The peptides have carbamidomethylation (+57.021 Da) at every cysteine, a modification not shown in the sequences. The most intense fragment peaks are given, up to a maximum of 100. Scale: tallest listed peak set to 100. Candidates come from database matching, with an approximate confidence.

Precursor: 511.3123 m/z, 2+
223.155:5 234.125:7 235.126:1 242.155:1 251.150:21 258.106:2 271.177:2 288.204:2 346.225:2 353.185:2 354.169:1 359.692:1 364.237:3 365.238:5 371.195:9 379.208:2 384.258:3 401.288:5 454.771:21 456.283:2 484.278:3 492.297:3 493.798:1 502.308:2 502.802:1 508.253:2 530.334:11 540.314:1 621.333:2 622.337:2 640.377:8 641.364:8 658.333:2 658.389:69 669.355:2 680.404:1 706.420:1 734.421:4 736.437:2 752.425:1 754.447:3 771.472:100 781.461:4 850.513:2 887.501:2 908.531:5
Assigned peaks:
ion	m/z
y_6	771.472
y_5	658.389
y_7(2+)	454.771
b_2	251.150
y_4	530.334
IQE internal	371.195
y_5-17	641.364
y_5-18	640.377
y_3	401.288
a_2	223.155
y_7	908.531
b_6	734.421
y_6-17	754.447
b_4	492.297
IQEI internal	484.278
y_3-17	384.258
b_3	364.237
parent-18(2+)	502.308
HIQE internal	508.253
b_5	621.333
HIQ internal	379.208
y_2	288.204
IQE-18 internal	353.185
y_2-17	271.177
b_3-18	346.225
parent-17(2+)	502.802
Proposed peptide: LHIQEILR - near certain, 99%
Calculated mass: 1020.6080 Da | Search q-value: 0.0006

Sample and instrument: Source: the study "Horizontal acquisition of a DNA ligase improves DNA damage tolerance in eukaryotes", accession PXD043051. The biological material was derived from Adineta vaga. Proteins were digested with trypsin. Source instrument: timsTOF Pro.